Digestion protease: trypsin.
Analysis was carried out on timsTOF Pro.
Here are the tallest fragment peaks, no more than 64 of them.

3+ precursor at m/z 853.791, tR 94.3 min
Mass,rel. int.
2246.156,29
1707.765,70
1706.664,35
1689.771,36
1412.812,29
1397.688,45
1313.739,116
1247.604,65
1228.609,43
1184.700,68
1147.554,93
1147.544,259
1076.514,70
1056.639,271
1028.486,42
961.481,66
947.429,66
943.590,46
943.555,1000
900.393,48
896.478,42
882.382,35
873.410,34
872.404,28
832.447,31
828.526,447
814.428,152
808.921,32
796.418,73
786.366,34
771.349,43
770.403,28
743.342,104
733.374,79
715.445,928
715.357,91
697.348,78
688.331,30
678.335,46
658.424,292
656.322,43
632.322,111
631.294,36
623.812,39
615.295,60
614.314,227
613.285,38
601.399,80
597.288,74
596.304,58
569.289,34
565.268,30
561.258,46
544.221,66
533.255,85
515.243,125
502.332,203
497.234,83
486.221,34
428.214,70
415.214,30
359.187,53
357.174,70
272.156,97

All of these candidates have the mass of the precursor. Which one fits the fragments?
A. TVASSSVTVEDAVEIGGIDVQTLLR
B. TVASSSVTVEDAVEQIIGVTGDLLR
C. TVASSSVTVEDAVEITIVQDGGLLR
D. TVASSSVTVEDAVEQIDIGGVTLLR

The answer is D, TVASSSVTVEDAVEQIDIGGVTLLR. Matched b and y ions stand at 13 for A, 14 for B, 12 for C and 19 for D.

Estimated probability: 0.99
Ion assignments: 502.332 [y(4)] | 601.399 [y(5)] | 658.424 [y(6)] | 715.445 [y(7)] | 828.526 [y(8)] | 943.555 [y(9)] | 1056.639 [y(10)] | 1184.700 [y(11)] | 1313.739 [y(12)] | 1412.812 [y(13)] | 272.156 [b(3)] | 359.187 [b(4)] | 533.255 [b(6)] | 632.322 [b(7)] | 733.374 [b(8)] | 832.447 [b(9)] | 961.481 [b(10)] | 1076.514 [b(11)] | 1147.544 [b(12)] | 428.214 [b(5)-H2O] | 515.243 [b(6)-H2O] | 614.314 [b(7)-H2O] | 715.357 [b(8)-H2O] | 814.428 [b(9)-H2O] | 1228.609 [b(13)-H2O] | 357.174 [VEQ internal] | 486.221 [EQID internal]